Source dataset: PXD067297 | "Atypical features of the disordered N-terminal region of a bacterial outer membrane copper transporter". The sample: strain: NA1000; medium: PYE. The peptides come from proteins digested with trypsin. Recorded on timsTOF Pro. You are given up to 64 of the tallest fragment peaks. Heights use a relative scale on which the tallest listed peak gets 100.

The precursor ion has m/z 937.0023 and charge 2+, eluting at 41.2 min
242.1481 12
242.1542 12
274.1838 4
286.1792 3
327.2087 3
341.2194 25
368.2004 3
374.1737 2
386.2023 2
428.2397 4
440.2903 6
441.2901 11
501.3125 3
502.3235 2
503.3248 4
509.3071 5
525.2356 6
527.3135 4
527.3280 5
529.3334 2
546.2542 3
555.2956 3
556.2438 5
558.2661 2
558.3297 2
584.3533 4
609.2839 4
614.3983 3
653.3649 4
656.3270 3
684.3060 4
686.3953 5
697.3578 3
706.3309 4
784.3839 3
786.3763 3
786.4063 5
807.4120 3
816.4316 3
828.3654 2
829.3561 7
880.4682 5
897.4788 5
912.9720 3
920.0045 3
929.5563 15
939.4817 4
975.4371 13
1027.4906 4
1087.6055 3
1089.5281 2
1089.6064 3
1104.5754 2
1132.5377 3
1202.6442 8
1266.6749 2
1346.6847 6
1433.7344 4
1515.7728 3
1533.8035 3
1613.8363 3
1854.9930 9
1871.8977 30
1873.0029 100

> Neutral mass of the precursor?
1871.990 Da; that is (m/z − 1.00728) times 2.

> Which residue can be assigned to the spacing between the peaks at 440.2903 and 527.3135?
Delta = 87.0232; match: serine (S) (residue mass 87.0320).

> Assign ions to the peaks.
274.1838 y2 +VR, 501.3125 y4 +NI, 614.3983 y5 +L, 929.5563 y8 +TDV, 1087.6055 y10 +GT, 1202.6442 y11 +D, 1346.6847 y13 +GS, 1433.7344 y14 +S, 816.4316 y16^2+ +VV, 880.4682 y17^2+ +Q, 242.1481 b2 +IQ, 341.2194 b3 +V, 440.2903 b4 +V, 527.3135 b5 +S, 786.4063 b8 +GSD, 1515.7728 y15-NH3, 1613.8363 y16-H2O, 509.3071 b5-H2O, 653.3649 b7-H2O, 1027.4906 b11-H2O, 1873.0029 p

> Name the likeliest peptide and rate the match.
IQVVSGSDGTTDVLNIVR
Estimated confidence: 0.99

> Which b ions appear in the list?
b2, b3, b4, b5 and b8.

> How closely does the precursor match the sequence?
Calc. m/z 937.0049, error -2.8 ppm.

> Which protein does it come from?
TonB-dependent receptor (CCNA_03248, A0A0H3CB68), residues 669 to 686.